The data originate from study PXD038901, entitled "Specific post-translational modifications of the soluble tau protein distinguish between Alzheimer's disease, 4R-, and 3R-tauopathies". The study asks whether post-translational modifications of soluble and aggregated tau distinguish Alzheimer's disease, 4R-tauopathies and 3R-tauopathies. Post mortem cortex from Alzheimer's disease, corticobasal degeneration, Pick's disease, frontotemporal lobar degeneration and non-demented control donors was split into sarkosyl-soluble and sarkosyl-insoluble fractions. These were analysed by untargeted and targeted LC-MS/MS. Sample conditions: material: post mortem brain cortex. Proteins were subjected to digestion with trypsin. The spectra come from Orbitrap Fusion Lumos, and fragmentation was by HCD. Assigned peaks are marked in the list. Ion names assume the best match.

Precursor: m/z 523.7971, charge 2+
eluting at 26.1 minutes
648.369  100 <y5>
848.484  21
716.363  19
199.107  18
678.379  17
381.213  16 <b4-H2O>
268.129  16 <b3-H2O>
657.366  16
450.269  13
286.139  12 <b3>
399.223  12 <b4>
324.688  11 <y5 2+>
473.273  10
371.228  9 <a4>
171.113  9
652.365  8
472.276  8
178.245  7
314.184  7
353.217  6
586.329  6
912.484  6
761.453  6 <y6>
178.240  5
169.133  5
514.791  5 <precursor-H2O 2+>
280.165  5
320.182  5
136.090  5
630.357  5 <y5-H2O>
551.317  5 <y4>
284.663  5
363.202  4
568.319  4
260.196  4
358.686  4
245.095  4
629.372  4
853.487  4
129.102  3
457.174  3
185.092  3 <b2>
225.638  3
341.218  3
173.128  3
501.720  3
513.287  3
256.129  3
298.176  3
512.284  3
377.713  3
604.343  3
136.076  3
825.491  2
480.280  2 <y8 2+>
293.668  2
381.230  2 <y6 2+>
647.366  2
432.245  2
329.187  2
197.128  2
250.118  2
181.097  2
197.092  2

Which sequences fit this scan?
SPTIPR[+10.0083]AER[+10.0083] - 0.95

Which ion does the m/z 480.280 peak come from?
For m/z 480.280, the assignment is y8 2+: the last 8 residues (PTIPRAER), charge 2+.

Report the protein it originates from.
CTTNBP2 N-terminal-like protein (CTTNBP2NL, Q9P2B4), residues 568 to 576.

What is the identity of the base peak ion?
The identity of the m/z 648.369 peak is y5: the last 5 residues (PRAER), charge 1+.

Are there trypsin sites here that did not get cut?
No.